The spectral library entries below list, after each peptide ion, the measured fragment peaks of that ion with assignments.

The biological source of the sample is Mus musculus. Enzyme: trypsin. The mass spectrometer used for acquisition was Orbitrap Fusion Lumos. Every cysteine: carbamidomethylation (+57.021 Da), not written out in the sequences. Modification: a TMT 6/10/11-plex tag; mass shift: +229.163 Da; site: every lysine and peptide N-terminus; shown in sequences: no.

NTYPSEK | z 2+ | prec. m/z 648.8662
136.08 57 imm. Y
158.09 38
173.15 62
175.12 100
175.16 32
176.16 81
178.30 33
185.09 36
186.15 31
188.16 98
209.10 39
230.17 999 tag ion
248.18 65
273.21 64
301.21 57
316.22 42 a1
317.20 30
344.21 115 b1
365.24 87
376.28 308 y1
389.15 52
393.23 86
401.23 40
417.27 83 a2
427.25 39 b2-18
432.23 57
433.30 44
445.26 135 b2
447.31 84
475.34 31
490.32 84
505.32 42 y2
508.26 67
528.34 682
533.28 45
540.33 39
580.33 55 a3
581.83 34
591.37 58
604.33 90
608.32 148 b3
610.30 71
616.85 181
631.34 82
636.32 94
662.40 104
687.39 60
689.40 259 y4
707.36 68
791.45 69
851.41 36
852.47 50 y5
905.49 53
1068.55 39
1075.56 41
1076.57 61
1078.59 47
1122.57 36
1123.56 39
1125.58 34
1138.59 36
1139.59 91
1140.59 216
1142.59 116
Assignment confidence: very high, 99%

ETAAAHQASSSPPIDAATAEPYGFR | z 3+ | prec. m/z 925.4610
121.03 98
149.06 223
155.09 89
175.12 131 y1
178.30 104
183.15 130
226.12 39
230.17 211 tag ion
233.13 47
248.18 108
266.13 59 internal HQ
308.20 62 internal PPI
318.15 49 internal PYG
326.17 114 internal PID
359.21 73 b1
362.18 42 y3-17
376.28 53
379.21 40 y3
391.72 82
397.21 50 internal PIDA
405.72 174 b6^2
414.23 152
423.22 138 internal PPID
460.26 110 b2
469.75 258 b7^2
494.26 42 internal PPIDA
505.27 61 b8^2
505.77 69 b8^2 M+1
513.29 43 b3-18
531.27 57
531.30 224 b3
540.28 42 b9-17^2
574.34 81 a4
602.34 554 b4
618.31 45
620.36 40
622.30 113 y5-17
628.36 39
639.33 264 y5
645.38 79 a5
655.87 39
672.98 39
673.37 999 b5
678.03 41
782.44 96 a6
810.43 127 b6
811.43 137
839.41 44 y7
908.10 40
938.49 82 b7
940.45 62 y8
1012.49 75
1082.53 146 y10
1083.53 233
1154.13 43
1166.58 44
1197.56 77 y11
1198.55 83 y11 M+1
1311.63 55
1407.69 40 y13
1408.70 95
1504.74 70 y14
1505.76 102
1971.89 39
Assignment confidence: very high, 99%